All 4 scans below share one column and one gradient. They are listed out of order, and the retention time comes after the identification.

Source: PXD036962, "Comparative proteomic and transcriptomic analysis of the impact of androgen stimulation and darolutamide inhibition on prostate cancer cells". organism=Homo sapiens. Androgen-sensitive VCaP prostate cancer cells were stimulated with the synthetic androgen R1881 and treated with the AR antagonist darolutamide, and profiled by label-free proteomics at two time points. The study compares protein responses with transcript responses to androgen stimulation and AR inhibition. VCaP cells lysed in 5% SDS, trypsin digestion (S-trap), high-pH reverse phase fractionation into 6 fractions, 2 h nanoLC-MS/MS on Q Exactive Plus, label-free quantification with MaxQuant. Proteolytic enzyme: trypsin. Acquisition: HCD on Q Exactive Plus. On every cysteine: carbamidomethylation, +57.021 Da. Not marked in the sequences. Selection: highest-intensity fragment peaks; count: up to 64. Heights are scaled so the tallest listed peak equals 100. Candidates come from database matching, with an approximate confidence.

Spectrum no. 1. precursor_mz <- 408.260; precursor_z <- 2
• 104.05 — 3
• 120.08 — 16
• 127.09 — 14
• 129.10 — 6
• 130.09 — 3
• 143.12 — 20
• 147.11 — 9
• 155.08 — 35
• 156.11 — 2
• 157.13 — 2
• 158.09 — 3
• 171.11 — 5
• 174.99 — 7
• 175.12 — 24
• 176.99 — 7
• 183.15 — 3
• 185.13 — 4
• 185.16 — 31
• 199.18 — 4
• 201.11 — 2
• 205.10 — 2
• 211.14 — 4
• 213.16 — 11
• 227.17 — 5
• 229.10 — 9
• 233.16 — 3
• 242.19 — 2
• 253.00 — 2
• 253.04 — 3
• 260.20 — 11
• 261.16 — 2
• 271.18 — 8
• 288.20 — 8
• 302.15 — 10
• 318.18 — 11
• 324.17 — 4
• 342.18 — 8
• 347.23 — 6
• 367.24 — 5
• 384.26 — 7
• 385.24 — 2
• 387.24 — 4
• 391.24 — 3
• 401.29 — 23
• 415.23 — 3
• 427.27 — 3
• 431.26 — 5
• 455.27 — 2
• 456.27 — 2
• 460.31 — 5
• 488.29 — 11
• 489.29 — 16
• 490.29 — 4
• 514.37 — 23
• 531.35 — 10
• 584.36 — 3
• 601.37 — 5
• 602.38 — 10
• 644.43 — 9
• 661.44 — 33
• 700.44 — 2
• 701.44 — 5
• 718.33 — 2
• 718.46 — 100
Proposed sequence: PGFILLR
Reliability: 0.99
Next best: none found
Matched peaks:
| m/z | ion |
|---|---|
| 718.46 | y6 |
| 155.08 | b2 |
| 661.44 | y5 |
| 175.12 | y1 |
| 514.37 | y4 |
| 401.29 | y3 |
| 120.08 | F immonium |
| 127.09 | a2 |
| 318.18 | GFI internal |
| 302.15 | b3 |
| 288.20 | y2 |
| 271.18 | y2-NH3 |
| 384.26 | y3-NH3 |
| 227.17 | IL internal |
| 431.26 | GFIL internal |
| 199.18 | IL-CO internal |
| 387.24 | a4 |
| 158.09 | y1-NH3 |
| 415.23 | b4 |
| 233.16 | FI-CO internal |
| 205.10 | GF internal |
| 261.16 | FI internal |
RT: 70.5 min

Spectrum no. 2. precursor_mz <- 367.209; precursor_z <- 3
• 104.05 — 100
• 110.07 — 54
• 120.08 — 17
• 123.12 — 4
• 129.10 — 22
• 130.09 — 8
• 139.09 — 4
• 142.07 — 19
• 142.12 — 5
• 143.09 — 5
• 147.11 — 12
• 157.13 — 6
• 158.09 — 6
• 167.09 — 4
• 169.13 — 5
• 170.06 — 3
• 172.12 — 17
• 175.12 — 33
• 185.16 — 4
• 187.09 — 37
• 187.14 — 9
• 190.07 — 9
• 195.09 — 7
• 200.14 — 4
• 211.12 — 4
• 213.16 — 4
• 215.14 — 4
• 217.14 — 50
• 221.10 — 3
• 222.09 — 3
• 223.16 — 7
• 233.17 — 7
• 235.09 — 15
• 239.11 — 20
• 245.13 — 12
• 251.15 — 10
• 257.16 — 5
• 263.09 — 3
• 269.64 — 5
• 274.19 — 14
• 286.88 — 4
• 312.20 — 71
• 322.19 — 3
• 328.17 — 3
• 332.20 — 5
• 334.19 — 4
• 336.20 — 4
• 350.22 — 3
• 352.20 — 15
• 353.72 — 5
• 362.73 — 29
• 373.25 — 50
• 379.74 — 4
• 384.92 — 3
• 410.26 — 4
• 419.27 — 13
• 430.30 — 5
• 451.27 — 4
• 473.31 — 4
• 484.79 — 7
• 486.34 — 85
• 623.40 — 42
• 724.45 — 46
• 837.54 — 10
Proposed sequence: MMLTHLVVR
Reliability: 0.99
Next best: none found
Matched peaks:
| m/z | ion |
|---|---|
| 104.05 | M immonium |
| 486.34 | y4 |
| 312.20 | y5(2+) |
| 110.07 | H immonium |
| 373.25 | y3 |
| 217.14 | ML-CO internal |
| 724.45 | y6 |
| 623.40 | y5 |
| 175.12 | y1 |
| 362.73 | y6(2+) |
| 239.11 | TH internal |
| 235.09 | a2 |
| 352.20 | LTH internal |
| 274.19 | y2 |
| 419.27 | y7(2+) |
| 245.13 | ML internal |
| 251.15 | HL internal |
| 837.54 | y7 |
| 187.14 | LT-CO internal |
| 484.79 | y8(2+) |
| 223.16 | HL-CO internal |
| 158.09 | y1-NH3 |
| 257.16 | y2-NH3 |
| 353.72 | y6-H2O(2+) |
| 410.26 | y7-H2O(2+) |
| 215.14 | LT internal |
| 211.12 | TH-CO internal |
| 213.16 | LV internal |
| 185.16 | LV-CO internal |
| 451.27 | THLV internal |
| 334.19 | LTH-H2O internal |
| 263.09 | b2 |
| 350.22 | HLV internal |
| 221.10 | TH-H2O internal |
RT: 57.0 min

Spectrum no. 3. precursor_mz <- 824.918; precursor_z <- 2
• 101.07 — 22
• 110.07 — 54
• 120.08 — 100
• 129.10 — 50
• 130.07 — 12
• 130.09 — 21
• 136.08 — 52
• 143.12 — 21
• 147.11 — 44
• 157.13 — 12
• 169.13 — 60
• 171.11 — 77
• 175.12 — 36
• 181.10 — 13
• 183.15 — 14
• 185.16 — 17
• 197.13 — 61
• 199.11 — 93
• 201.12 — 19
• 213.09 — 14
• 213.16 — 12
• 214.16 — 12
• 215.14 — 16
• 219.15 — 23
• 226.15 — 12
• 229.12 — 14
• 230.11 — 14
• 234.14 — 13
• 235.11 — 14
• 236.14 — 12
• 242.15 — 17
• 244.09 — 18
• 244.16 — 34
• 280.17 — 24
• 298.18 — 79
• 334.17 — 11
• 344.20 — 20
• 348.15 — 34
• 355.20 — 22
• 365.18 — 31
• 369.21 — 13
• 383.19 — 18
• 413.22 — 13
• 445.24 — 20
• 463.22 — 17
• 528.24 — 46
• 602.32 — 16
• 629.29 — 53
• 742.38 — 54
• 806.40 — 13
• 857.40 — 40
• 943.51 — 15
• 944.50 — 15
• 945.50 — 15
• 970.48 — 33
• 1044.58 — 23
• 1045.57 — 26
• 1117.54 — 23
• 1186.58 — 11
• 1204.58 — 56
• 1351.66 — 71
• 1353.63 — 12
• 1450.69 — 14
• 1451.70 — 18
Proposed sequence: TPVFSFLDLTYW(+31.99)K
Reliability: 0.90
Next best: none found
Matched peaks:
| m/z | ion |
|---|---|
| 120.08 | F immonium |
| 199.11 | b2 |
| 298.18 | b3 |
| 171.11 | a2 |
| 1351.66 | y10 |
| 197.13 | PV internal |
| 169.13 | PV-CO internal |
| 1204.58 | y9 |
| 742.38 | y5 |
| 629.29 | y4 |
| 136.08 | Y immonium |
| 129.10 | y1-H2O |
| 528.24 | y3 |
| 147.11 | y1 |
| 857.40 | y6 |
| 348.15 | y2-NH3 |
| 970.48 | y7 |
| 365.18 | y2 |
| 280.17 | b3-H2O |
| 130.09 | y1-NH3 |
| 445.24 | b4 |
| 344.20 | PVF internal |
| 201.12 | LD-CO internal |
| 463.22 | SFLD internal |
| 215.14 | LT internal |
| 235.11 | FS internal |
| 229.12 | LD internal |
| 181.10 | b2-H2O |
| 1186.58 | y9-H2O |
| 334.17 | VFS internal |
RT: 99.4 min

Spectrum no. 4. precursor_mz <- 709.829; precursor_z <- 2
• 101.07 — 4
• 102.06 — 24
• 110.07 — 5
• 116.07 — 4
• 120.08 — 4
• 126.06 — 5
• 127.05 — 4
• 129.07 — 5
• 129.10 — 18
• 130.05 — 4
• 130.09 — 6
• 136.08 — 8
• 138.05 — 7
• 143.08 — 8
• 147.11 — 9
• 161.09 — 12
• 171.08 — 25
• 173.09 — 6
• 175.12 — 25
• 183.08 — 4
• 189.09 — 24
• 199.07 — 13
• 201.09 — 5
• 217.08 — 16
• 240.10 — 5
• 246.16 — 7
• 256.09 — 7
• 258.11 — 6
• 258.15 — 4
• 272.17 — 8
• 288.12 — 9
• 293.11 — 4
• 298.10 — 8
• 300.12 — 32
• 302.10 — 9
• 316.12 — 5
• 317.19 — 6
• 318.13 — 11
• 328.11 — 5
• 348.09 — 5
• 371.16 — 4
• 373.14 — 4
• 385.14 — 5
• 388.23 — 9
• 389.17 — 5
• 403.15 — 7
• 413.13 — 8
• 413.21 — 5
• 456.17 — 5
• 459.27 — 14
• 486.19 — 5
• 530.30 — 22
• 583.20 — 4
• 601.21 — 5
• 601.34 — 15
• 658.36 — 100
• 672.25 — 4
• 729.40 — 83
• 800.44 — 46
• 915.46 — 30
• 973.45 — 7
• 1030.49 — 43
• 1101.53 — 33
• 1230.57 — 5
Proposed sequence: TSEADDAAGAAAAAAR
Reliability: 0.99
Next best: none found
Matched peaks:
| m/z | ion |
|---|---|
| 658.36 | y8 |
| 729.40 | y9 |
| 800.44 | y10 |
| 1030.49 | y12 |
| 1101.53 | y13 |
| 300.12 | b3-H2O |
| 915.46 | y11 |
| 175.12 | y1 |
| 171.08 | b2-H2O |
| 189.09 | b2 |
| 102.06 | E immonium |
| 530.30 | y6 |
| 217.08 | SE internal |
| 601.34 | y7 |
| 459.27 | y5 |
| 199.07 | SE-H2O internal |
| 161.09 | a2 |
| 318.13 | b3 |
| 388.23 | y4 |
| 302.10 | ADD internal |
| 288.12 | SEA internal |
| 298.10 | EAD-H2O internal |
| 143.08 | AA internal |
| 246.16 | y2 |
| 403.15 | SEAD internal |
| 173.09 | EA-CO internal |
| 258.11 | DAA internal |
| 317.19 | y3 |
| 1230.57 | y14 |
| 201.09 | EA internal |
| 601.21 | b6-H2O |
| 316.12 | EAD internal |
| 486.19 | b5-H2O |
| 389.17 | b4 |
| 129.07 | AG internal |
| 101.07 | AG-CO internal |
| 371.16 | b4-H2O |
| 183.08 | EA-H2O internal |
| 373.14 | ADDA internal |
RT: 37.4 min